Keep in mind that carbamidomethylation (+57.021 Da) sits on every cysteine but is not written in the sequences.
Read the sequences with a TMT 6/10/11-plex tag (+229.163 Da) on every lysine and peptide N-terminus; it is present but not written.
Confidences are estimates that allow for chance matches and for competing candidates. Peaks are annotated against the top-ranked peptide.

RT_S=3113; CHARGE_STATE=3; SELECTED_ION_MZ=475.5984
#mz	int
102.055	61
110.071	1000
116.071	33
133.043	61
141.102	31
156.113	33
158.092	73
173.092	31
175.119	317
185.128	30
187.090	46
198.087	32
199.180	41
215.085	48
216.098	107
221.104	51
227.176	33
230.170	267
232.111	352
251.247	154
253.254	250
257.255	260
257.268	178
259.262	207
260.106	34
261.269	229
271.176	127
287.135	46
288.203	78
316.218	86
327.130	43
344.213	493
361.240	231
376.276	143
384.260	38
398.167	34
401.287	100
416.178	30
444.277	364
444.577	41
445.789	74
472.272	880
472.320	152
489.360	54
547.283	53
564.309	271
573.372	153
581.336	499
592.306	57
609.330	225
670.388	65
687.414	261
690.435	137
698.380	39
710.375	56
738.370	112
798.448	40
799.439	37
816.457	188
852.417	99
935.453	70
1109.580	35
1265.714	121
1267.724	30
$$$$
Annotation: y1 +R = 175.119, y2 +L = 288.203, y3 +L = 401.287, y4 +A = 472.320, y5 +T = 573.372, y6 +N = 687.414, y7 +E = 816.457, b1 +N = 344.213, b2 +Q = 472.272, b3 +H = 609.330, b4 +E = 738.370, b5 +N = 852.417, y1-NH3 = 158.092, y2-NH3 = 271.176, y3-NH3 = 384.260, y6-NH3 = 670.388, y7-H2O = 798.448, b3-NH3 = 592.306, b6-H2O = 935.453, a1 = 316.218, a2 = 444.277, a3 = 581.336, a4 = 710.375, int TA = 173.092, int AL = 185.128, int NT-H2O = 198.087, int LL-CO = 199.180, int NT = 216.098, int LL = 227.176, int NTA = 287.135, int ENTA = 416.178, E immonium = 102.055, H immonium = 110.071, whole tag = 230.170
Peptide call: NQHENTALLR
Confidence: 99%
PTMs: only the fixed ones
Calculated monoisotopic mass: 1423.7735 Da
Mass error: -0.1 ppm
Share of listed intensity explained: 65%
Bonds covered: 9 of 9
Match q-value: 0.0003
Taxon: Mytilus galloprovincialis

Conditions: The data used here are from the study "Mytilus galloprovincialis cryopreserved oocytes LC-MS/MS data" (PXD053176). Sample from Mytilus galloprovincialis. Sample details: material: oocytes; multiplexed conditions: seawater control, DMSO 1.5 M, ethylene glycol 1.5 M, each cryoprotectant with flash freezing or monitored slow freezing; fraction: 3. Proteins were proteolysed with trypsin. Instrument for these spectra: LTQ Orbitrap Elite.